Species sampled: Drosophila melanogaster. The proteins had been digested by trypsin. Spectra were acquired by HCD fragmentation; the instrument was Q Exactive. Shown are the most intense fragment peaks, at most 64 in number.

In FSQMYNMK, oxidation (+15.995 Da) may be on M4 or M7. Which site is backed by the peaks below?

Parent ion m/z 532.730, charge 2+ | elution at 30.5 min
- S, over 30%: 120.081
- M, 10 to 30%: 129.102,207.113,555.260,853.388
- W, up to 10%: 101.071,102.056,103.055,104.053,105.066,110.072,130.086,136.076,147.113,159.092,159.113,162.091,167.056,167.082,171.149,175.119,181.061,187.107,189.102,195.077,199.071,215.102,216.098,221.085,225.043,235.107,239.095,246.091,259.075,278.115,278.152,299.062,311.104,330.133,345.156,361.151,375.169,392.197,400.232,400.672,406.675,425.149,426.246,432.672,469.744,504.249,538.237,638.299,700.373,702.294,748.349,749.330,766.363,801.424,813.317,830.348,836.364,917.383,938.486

ion(s): y2 at 278.152, y3 at 392.197 and y4 at 555.260 | fits: M4 | does not fit: M7. M4 is the site: FSQM(ox)YNMK.

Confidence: 0.99
Peak identities: imm(Q) at 101.07, imm(M) at 104.05, imm(F) at 120.08, y1-H2O at 129.10, y1-NH3 at 130.09, imm(Y) at 136.08, y1 at 147.11, a2 at 207.11, internal SQ at 216.10, b2 at 235.11, internal NM at 246.09, internal YN at 278.12, y2 at 278.15, internal M(ox)Y at 311.10, b3-H2O at 345.16, y3-NH3 at 375.17, y3 at 392.20, internal M(ox)YN at 425.15, y4-NH3 at 538.24, y4 at 555.26, y5-CH4SO at 638.30, y5 at 702.29, y6 at 830.35, y7-CH4SO at 853.39, y7 at 917.38